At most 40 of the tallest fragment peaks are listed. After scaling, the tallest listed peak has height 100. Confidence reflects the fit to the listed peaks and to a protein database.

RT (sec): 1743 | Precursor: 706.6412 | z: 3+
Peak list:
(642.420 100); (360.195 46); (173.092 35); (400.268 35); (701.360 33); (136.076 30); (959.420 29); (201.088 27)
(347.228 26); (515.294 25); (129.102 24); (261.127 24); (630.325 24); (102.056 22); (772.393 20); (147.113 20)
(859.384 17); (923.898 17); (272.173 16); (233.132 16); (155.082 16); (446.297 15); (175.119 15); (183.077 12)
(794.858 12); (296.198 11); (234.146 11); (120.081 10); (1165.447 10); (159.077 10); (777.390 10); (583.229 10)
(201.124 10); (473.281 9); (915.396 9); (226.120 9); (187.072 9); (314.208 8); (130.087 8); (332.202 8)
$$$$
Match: EAAEEDRNH(+15.99)DYAADDKPR, 70%
Observed mass: 2116.902 Da
Ion assignments: a1 at 102.056, immonium Y at 136.076, internal AD-28 at 159.077, a2 at 173.092, y1 at 175.119, b2-18 at 183.077, internal AD at 187.072, b2 at 201.088, y2 at 272.173, y3 at 400.268, y4 at 515.294, b10-18^2+ at 583.229, y5 at 630.325, y6 at 701.360, y7 at 772.393, y13^2+ at 794.858, y14^2+ at 859.384, b8 at 915.396, y15^2+ at 923.898, y16^2+ at 959.420, b10-18 at 1165.447

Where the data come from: organism=Drosophila melanogaster. Proteins were cut into peptides with trypsin. Spectra from Q Exactive, fragmentation method HCD.